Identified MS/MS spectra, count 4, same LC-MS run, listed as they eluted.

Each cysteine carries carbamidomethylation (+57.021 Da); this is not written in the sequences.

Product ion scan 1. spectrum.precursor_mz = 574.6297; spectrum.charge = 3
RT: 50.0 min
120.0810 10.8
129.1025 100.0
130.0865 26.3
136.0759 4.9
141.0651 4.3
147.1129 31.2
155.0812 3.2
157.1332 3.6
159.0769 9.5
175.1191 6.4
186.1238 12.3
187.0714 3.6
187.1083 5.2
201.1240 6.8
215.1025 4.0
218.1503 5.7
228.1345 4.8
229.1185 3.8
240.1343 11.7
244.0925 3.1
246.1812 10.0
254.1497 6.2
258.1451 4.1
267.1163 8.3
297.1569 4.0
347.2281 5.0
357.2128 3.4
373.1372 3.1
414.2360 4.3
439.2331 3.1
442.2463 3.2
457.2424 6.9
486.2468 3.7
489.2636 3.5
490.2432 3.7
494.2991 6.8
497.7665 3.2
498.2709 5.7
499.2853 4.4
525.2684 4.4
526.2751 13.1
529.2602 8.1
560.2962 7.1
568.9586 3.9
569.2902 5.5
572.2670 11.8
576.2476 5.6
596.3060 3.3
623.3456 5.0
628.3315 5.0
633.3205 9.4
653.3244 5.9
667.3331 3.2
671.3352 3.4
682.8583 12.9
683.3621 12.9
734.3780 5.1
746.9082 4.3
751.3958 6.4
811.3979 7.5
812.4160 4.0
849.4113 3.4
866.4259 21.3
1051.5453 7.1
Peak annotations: {"147.11": "y1 +K", "246.18": "y2 +V", "347.23": "y3 +T", "494.30": "y4 +F", "623.35": "y5 +E", "751.40": "y6 +Q", "866.43": "y7 +D", "497.77": "y8(2+) +K", "1051.55": "y9 +G", "526.28": "y9(2+)", "633.32": "y11(2+) +DV", "682.86": "y12(2+) +V", "746.91": "y13(2+) +K", "498.27": "y13(3+)", "457.24": "b4", "572.27": "b5 +D", "671.34": "b6 +V", "486.25": "b9(2+) +GKD", "129.10": "y1-H2O", "130.09": "y1-NH3", "734.38": "y6-NH3", "849.41": "y7-NH3", "439.23": "b4-H2O", "653.32": "b6-H2O", "568.96": "precursor-NH3(3+)", "186.12": "internal GK", "187.11": "internal VD-CO", "201.12": "internal TV", "215.10": "internal VD", "240.13": "internal EK-H2O", "244.09": "internal DQ", "258.15": "internal EK", "357.21": "internal EKV", "373.14": "internal DQE", "120.08": "Imm-F", "569.29": "precursor-NH3(3+)+i", "683.36": "y12(2+)+i"}
Leading candidate: (carb)-GEKVDVGKDQEFTVK, almost certain, 99%
Modifications: carbamylation on the N-terminus; Calculated mass: 1720.8632 Da; Source protein: Filamin-A (FLNA, P21333)

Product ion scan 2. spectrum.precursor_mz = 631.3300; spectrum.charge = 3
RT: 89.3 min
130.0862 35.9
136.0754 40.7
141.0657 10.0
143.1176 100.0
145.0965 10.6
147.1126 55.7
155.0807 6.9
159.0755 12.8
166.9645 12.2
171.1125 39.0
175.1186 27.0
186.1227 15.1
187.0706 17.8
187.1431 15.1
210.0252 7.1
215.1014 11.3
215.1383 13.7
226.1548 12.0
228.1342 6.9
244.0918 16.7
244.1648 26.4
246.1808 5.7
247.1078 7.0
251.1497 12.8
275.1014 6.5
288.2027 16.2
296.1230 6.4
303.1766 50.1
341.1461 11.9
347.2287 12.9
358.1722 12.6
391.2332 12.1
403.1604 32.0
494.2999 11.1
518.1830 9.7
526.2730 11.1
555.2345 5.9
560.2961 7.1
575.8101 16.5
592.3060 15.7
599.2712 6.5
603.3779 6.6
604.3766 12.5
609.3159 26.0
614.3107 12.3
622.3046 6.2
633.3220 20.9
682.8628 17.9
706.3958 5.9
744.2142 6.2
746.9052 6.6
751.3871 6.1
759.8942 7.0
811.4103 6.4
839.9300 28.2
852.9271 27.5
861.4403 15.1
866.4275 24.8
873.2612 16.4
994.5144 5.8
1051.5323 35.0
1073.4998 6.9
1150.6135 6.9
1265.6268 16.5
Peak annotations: {"147.11": "y1 +K", "246.18": "y2 +V", "347.23": "y3 +T", "494.30": "y4 +F", "751.39": "y6 +QE", "866.43": "y7 +D", "994.51": "y8 +K", "1051.53": "y9 +G", "526.27": "y9(2+)", "1150.61": "y10 +V", "575.81": "y10(2+)", "1265.63": "y11 +D", "633.32": "y11(2+)", "682.86": "y12(2+) +V", "746.91": "y13(2+) +K", "811.41": "y14(2+) +E", "839.93": "y15(2+) +G", "560.30": "y15(3+)", "130.09": "y1-NH3", "186.12": "a2"}
Leading candidate: (carb)-GLGEKVDVGKDQEFTVK, almost certain, 98%
Modifications: carbamylation on the N-terminus; Calculated mass: 1890.9687 Da; Source protein: Filamin-A (FLNA, P21333)

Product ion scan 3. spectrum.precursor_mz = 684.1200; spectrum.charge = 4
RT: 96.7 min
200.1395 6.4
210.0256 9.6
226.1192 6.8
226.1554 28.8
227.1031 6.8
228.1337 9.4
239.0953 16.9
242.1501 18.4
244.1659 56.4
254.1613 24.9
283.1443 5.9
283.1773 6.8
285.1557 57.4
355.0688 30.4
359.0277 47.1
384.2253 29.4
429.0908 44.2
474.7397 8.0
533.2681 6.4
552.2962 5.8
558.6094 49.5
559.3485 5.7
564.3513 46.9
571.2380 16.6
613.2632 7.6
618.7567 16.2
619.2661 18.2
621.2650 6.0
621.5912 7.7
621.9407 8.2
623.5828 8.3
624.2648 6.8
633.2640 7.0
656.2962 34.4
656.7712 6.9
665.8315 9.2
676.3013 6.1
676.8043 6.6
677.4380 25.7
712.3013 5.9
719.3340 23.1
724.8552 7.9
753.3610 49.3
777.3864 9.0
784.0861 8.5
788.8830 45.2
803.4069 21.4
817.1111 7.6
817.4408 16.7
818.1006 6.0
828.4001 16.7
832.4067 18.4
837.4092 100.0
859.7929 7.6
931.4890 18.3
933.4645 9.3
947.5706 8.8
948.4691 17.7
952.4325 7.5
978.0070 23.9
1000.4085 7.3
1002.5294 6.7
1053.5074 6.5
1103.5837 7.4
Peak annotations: {"803.41": "y7", "931.49": "y8 +K", "1002.53": "y9 +A", "1103.58": "y10 +T", "552.30": "y10(2+)", "724.86": "y13(2+) +TED", "753.36": "y14(2+) +G", "788.88": "y15(2+) +A", "837.41": "y16(2+) +P", "558.61": "y16(3+)", "978.01": "y19(2+) +PAL", "784.09": "y23(3+)", "817.11": "y24(3+) +V", "859.79": "y25(3+) +Q", "285.16": "b2 +(carb)-LQ", "384.23": "b3 +V", "947.57": "b9", "828.40": "y16-H2O(2+)", "200.14": "internal AK", "226.12": "internal PAG", "226.16": "internal PK", "228.13": "internal QV", "283.18": "internal GPK", "571.24": "internal PAGTED", "817.44": "y24(3+)+i"}
Leading candidate: (carb)-LQVLGPKPALPAGTEDTAKEDAANRK, almost certain, 99%
Modifications: carbamylation on the N-terminus; Calculated mass: 2732.4457 Da; Source protein: Gelsolin (GSN, P06396)

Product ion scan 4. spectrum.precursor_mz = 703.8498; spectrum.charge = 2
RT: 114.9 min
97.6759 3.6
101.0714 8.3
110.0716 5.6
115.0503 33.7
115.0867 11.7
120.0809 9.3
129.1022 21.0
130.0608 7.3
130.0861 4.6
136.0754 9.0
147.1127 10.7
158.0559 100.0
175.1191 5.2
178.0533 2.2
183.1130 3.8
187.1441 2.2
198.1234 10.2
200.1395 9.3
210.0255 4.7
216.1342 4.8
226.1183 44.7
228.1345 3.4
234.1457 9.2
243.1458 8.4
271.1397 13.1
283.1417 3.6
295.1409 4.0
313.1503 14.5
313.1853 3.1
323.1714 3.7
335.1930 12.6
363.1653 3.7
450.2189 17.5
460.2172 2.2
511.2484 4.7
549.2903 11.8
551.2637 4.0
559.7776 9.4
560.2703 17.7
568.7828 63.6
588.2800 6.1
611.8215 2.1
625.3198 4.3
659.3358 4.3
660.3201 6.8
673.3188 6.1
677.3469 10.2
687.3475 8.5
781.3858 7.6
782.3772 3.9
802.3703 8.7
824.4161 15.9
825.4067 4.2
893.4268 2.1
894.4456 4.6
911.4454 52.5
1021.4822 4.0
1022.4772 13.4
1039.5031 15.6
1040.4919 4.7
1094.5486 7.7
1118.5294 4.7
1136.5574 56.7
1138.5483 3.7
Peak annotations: {"147.11": "y1 +K", "234.15": "y2 +S", "335.19": "y3 +T", "450.22": "y4 +D", "549.29": "y5 +V", "677.35": "y6 +Q", "824.42": "y7 +F", "911.45": "y8 +S", "1039.50": "y9 +Q", "1136.56": "y10 +P", "568.78": "y10(2+)", "625.32": "y11(2+) +L", "158.06": "b1 +(carb)-N", "271.14": "b2 +L", "129.10": "y1-H2O", "130.09": "y1-NH3", "216.13": "y2-H2O", "659.34": "y6-H2O", "660.32": "y6-NH3", "1022.48": "y9-NH3", "511.25": "y9-H2O(2+)", "559.78": "y10-H2O(2+)", "560.27": "y10-NH3(2+)", "130.06": "a1", "243.15": "a2", "198.12": "internal PQ-CO", "200.14": "internal QV-CO", "226.12": "internal PQ", "228.13": "internal QV", "295.14": "internal PQS-H2O", "313.15": "internal PQS", "363.17": "internal QSF", "460.22": "internal PQSF", "588.28": "internal PQSFQ", "687.35": "internal PQSFQV", "101.07": "Imm-Q", "120.08": "Imm-F"}
Leading candidate: (carb)-NLPQSFQVDTSK, almost certain, 99%
Modifications: carbamylation on the N-terminus; Calculated mass: 1405.6838 Da; Source protein: Filamin-A (FLNA, P21333)

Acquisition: The origin of the sample is Homo sapiens. The sample: material: saphenous vein tissue; clinical group: varicose vein; extract: 4 M guanidine hydrochloride extract. Precursors were fragmented using HCD.